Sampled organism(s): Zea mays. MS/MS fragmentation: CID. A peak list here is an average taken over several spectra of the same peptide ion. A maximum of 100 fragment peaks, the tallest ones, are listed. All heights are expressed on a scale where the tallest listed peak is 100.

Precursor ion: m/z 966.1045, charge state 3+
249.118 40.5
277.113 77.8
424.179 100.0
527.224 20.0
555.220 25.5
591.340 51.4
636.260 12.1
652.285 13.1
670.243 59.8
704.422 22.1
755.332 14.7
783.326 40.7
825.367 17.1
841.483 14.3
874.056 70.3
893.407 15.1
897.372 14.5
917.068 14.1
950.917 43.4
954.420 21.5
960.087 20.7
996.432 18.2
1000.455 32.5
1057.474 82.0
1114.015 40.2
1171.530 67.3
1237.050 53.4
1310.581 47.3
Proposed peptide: FEFMDLNVDEAEHSMEMHLPYLAK
How sure: 90%
Chemical formula: C129H190N30O40S3
Theoretical neutral mass: 2895.2918 Da
Residues whose order the peaks leave open: E10-M17, P20-K24
Identified fragments: 591.340 (y5), 704.422 (y6), 841.483 (y7), 893.407 (y15^2), 950.917 (y16^2), 1000.455 (y17^2), 1057.474 (y18^2), 1114.015 (y19^2), 1171.530 (y20^2), 1237.050 (y21^2), 1310.581 (y22^2), 874.056 (y22^3), 917.068 (y23^3), 277.113 (b2), 424.179 (b3), 555.220 (b4), 670.243 (b5), 783.326 (b6), 897.372 (b7), 996.432 (b8), 249.118 (a2), 527.224 (a4), 755.332 (a6), 960.087 (precursor-H2O^3)